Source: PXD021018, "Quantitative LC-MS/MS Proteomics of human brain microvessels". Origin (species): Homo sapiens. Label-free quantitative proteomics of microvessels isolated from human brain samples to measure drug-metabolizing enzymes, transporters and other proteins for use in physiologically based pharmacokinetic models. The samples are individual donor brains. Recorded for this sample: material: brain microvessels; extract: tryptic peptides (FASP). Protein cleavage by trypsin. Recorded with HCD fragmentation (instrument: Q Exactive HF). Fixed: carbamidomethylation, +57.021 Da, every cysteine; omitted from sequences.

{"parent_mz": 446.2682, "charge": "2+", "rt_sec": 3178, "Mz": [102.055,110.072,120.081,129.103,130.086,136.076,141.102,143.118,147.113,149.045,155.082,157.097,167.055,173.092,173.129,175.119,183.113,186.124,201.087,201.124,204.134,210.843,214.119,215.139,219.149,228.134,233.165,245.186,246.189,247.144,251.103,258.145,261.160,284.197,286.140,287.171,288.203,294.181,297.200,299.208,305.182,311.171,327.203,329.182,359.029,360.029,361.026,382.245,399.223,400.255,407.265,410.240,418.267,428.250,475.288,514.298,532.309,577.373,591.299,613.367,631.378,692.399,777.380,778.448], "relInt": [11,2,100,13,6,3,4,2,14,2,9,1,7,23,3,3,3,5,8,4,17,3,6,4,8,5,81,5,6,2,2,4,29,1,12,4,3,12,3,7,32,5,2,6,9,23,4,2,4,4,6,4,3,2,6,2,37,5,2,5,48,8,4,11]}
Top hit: LFVGGLTGK, probability 0.99
Chemical formula: C42H70N10O11
Theoretical neutral mass: 890.5226 Da
Precursor error: -0.8 ppm
Bond coverage: 8 of 8
Order not shown by the fragments: none
Marked peaks: 147.113 (y1), 204.134 (y2), 305.182 (y3), 418.267 (y4), 475.288 (y5), 532.309 (y6), 631.378 (y7), 778.448 (y8), 261.160 (b2), 129.103 (y1-H2O), 130.086 (y1-NH3), 186.124 (y2-H2O), 287.171 (y3-H2O), 400.255 (y4-H2O), 201.124 (y4-NH3++), 514.298 (y6-H2O), 258.145 (y6-NH3++), 613.367 (y7-H2O), 233.165 (a2), 157.097 (int. VG), 214.119 (int. VGG), 215.139 (int. LT), 219.149 (int. FV-CO), 228.134 (int. GGL), 247.144 (int. FV), 327.203 (int. VGGL), 329.182 (int. GGLT), 120.081 (imm F)